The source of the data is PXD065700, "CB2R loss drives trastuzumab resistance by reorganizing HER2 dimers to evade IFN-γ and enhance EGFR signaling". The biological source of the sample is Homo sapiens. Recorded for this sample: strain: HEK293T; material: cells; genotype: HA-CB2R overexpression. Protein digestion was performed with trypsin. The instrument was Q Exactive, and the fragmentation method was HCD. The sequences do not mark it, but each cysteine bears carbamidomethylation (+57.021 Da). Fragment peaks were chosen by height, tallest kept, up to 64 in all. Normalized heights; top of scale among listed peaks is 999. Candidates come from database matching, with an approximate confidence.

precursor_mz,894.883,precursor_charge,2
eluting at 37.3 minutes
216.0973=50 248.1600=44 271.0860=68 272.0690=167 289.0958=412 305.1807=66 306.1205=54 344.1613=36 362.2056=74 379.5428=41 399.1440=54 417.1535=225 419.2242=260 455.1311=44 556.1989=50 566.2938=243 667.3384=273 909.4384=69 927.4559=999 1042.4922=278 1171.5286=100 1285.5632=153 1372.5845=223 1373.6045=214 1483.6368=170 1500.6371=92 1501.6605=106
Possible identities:
1. CQQSNEDPYTFGGGTK, probability 99%
Chemical formula: C74H109N21O29S; Matched intensity: 88%; Backbone bonds with an ion: 12 of 15; Residues the ladder does not order: C1-Q2, P8-Y9, T15-K16
Peaks accounted for:
248.1600 y2
305.1807 y3
362.2056 y4
419.2242 y5
566.2938 y6
667.3384 y7
927.4559 y9
1042.4922 y10
1171.5286 y11
1285.5632 y12
1372.5845 y13
1500.6371 y14
289.0958 b2
417.1535 b3
909.4384 y9-H2O
1483.6368 y14-NH3
271.0860 b2-H2O
272.0690 b2-NH3
399.1440 b3-H2O
216.0973 internal-QS